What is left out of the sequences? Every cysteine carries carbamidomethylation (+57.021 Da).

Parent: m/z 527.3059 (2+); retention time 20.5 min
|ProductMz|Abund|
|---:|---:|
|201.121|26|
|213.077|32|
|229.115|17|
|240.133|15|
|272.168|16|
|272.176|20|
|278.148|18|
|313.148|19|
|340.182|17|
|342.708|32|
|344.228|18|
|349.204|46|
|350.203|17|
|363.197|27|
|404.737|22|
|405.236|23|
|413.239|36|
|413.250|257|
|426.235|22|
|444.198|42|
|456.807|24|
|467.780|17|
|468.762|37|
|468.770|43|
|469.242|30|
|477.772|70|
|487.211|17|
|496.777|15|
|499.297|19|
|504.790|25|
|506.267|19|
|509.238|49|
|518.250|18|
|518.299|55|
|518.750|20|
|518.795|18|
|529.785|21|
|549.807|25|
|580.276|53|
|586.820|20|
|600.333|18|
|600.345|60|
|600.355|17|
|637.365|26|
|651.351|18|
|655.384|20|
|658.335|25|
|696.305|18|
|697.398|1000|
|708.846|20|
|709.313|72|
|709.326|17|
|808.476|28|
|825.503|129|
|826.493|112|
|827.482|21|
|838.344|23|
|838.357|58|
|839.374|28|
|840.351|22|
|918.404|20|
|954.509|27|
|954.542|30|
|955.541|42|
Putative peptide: VEKPTNLPR
Estimated confidence: 99%
Modifications: none
Calculated mass: 1052.5978 Da
Mass error: -0.6 ppm
Matched intensity: 61%
Bonds covered: 6 of 8
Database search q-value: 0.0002
Protein: 50S ribosomal protein L15e (NEF87_002827, A0ABY6HUK7)
Residues: 44-52
Taxon: Candidatus Lokiarchaeum
Order not fixed by the main ion series: N6-L7, P8-R9
Ions assigned: 201.121 is a2 | 229.115 is b2 | 272.168 is y2 | 313.148 is internal PTN | 340.182 is b3-17 | 349.204 is y6^2+ | 404.737 is y7-17^2+ | 405.236 is y7-17^2+ isotope | 413.250 is y7^2+ | 426.235 is internal PTNL | 468.770 is y8-18^2+ | 477.772 is y8^2+ | 499.297 is y4 | 518.299 is precursor-18^2+ | 518.795 is precursor-17^2+ | 600.345 is y5 | 651.351 is b6-18 | 697.398 is y6 | 808.476 is y7-17 | 825.503 is y7 | 954.542 is y8

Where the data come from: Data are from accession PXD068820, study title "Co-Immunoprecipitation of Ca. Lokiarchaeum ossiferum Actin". Sample organism: Candidatus Lokiarchaeum ossiferum. Sample conditions: material: formaldehyde-crosslinked cell lysate; treatment: anti-Lokiactin antibody pull-down; extract: immunoprecipitation, on-bead digest. The proteins underwent trypsin digestion. Acquired on timsTOF HT.